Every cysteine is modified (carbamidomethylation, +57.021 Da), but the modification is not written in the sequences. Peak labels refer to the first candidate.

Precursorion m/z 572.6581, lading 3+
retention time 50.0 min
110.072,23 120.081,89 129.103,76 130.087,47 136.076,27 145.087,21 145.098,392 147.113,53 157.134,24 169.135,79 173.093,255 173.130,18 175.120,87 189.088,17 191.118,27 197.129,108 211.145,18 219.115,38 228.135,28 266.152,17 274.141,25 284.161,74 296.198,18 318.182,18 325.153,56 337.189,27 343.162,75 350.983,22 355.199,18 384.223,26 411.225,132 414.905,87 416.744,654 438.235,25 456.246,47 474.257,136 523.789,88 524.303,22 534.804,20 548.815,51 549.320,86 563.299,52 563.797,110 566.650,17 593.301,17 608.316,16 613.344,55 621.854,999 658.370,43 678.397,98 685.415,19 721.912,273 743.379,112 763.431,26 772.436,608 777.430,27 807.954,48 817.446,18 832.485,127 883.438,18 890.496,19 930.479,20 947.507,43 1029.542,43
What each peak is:
m/z 175.120: y1
m/z 685.415: y6
m/z 832.485: y7
m/z 416.744: y7++
m/z 947.507: y8
m/z 523.789: y9++
m/z 621.854: y11++
m/z 678.397: y12++
m/z 721.912: y13++
m/z 772.436: y14++
m/z 807.954: y15++
m/z 173.093: b2
m/z 274.141: b3
m/z 474.257: b5
m/z 930.479: y8-NH3
m/z 1029.542: y9-NH3
m/z 613.344: y11-NH3++
m/z 763.431: y14-H2O++
m/z 343.162: b4-H2O
m/z 456.246: b5-H2O
m/z 145.098: a2
m/z 566.650: p-H2O+++
m/z 169.135: internal-PV-CO
m/z 189.088: internal-TS
m/z 197.129: internal-PV
m/z 211.145: internal-LP
m/z 296.198: internal-PVV
m/z 355.199: internal-GSPL
m/z 411.225: internal-PVVN(deam)
m/z 120.081: immonium F
Sequence: TATSLPVVN(deam)FGSPLRR
Est. probability: 0.99
Alternatives: -
PTMs: deamidation on N9
Chemical formula: C76H126N22O23
Calculated mass: 1714.9366 Da
Precursor error: +9.2 ppm
Matched intensity: 77%
Bond coverage: 10 of 15
Species: Homo sapiens
Precursor neutral mass: 1714.952 Da

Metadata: Derived from Homo sapiens. Digestion was done with trypsin. Acquired with HCD fragmentation.